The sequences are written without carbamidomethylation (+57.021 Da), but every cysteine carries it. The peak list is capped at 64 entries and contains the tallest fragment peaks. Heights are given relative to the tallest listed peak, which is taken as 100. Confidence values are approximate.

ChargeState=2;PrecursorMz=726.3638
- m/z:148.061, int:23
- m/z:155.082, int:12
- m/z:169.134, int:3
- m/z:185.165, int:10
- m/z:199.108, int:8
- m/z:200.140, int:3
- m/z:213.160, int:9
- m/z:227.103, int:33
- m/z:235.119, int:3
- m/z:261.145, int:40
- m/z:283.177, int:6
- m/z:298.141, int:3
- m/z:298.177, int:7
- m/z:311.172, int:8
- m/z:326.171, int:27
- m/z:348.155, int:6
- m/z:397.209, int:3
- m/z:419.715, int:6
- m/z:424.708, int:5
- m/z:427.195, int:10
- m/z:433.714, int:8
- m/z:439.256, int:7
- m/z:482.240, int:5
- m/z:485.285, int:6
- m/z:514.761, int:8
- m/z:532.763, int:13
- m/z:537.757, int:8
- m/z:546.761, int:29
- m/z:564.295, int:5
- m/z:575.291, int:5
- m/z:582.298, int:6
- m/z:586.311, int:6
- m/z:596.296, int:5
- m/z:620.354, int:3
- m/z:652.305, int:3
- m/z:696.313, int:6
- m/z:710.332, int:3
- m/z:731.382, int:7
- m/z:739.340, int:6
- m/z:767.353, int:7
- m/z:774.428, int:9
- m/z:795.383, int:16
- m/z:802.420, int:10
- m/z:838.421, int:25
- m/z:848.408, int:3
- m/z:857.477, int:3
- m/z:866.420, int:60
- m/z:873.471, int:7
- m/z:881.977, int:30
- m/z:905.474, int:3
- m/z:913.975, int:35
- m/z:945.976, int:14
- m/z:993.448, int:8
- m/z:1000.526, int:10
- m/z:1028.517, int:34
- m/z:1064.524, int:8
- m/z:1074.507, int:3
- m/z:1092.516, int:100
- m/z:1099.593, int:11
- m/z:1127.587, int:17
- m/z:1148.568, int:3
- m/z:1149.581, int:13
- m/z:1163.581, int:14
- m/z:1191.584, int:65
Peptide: VGTARYM(+15.99)APEVLE 0.99
Modifications: oxidation on M7
Mass error: +0.3 ppm
Cleavages seen: 7 of 12
From protein: TGF-beta receptor type-2 (Tgfbr2, Q62312)
Position in protein: 419-431
Taxon: Mus musculus
Neutral mass: 1450.713 Da
Stretches of unproven order: V1-R5, Y6-M7
Peak labels: y1 (148.061), y2 (261.145), y5 (586.311), b5 (485.285), b7 (795.383), b8 (866.420), b8++ (433.714), b9++ (482.240), b10 (1092.516), b10++ (546.761), b11 (1191.584), b11++ (596.296), b4-H2O (311.172), b7-CH4SO (731.382), b8-CH4SO (802.420), b8-H2O (848.408), b8-H2O++ (424.708), b10-CH4SO (1028.517), b10-H2O (1074.507), b10-H2O++ (537.757), b11-CH4SO (1127.587), a8 (838.421), a10 (1064.524), int VL-CO (185.165), int PE-CO (199.108), int VL (213.160), int PE (227.103), int APE (298.141), int PEV (326.171), int APEV (397.209), int PEVL (439.256)

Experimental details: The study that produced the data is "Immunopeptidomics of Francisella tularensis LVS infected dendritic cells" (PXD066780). Digestion: none; peptides measured without protease treatment. Spectra from Q Exactive.